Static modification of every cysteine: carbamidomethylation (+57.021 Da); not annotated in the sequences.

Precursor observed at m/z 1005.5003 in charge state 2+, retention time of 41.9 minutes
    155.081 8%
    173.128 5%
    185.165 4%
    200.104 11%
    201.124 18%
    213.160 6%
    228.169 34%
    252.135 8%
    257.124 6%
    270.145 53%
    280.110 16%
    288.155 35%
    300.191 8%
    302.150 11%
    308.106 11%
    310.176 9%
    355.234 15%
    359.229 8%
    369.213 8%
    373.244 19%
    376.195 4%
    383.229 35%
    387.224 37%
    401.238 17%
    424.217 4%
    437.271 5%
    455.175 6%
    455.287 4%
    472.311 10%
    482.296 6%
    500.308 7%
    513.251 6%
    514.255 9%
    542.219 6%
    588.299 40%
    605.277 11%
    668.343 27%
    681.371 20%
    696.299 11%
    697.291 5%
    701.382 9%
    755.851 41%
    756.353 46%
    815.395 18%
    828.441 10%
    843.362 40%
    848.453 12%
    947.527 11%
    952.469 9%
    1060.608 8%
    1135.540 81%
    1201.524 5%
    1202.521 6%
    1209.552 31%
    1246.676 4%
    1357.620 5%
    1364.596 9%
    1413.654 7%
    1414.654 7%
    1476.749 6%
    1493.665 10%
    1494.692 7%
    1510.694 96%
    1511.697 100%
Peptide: ISSLVPGFPCHFPFNYK
Confidence: 99%
Modified residues: only the fixed ones | Chemical formula: C97H136N22O23S | Precursor error: -0.4 ppm | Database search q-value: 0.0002 | Source protein: Epididymal sperm-binding protein 1 (ELSPBP1, A0A9L0SM97) | Location: 173-189 | Protein's organism: Equus caballus
Assignments: a2+ (173.128); b2+ (201.124); b3-H2O+ (270.145); b3+ (288.155); internal-SLV (300.191); internal-PGF (302.150); y2+ (310.176); a4+ (373.244); b4-H2O+ (383.229); internal-SSLV (387.224); b4+ (401.238); y3+ (424.217); a5+ (472.311); b5-H2O+ (482.296); b5+ (500.308); internal-FPCH (542.219); y9++ (605.277); y5+ (668.343); y12++ (755.851); y12++ 13C (756.353); y7+ (952.469); y9+ (1209.552); y11+ (1413.654); y11+ 13C (1414.654); y12-NH3+ (1493.665); y12+ (1510.694); y12+ 13C (1511.697)

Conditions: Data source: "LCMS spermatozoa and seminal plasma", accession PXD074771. Sample organism: Equus caballus. The proteins underwent trypsin digestion. Peptides were fragmented with HCD and the spectra were recorded on Q Exactive HF.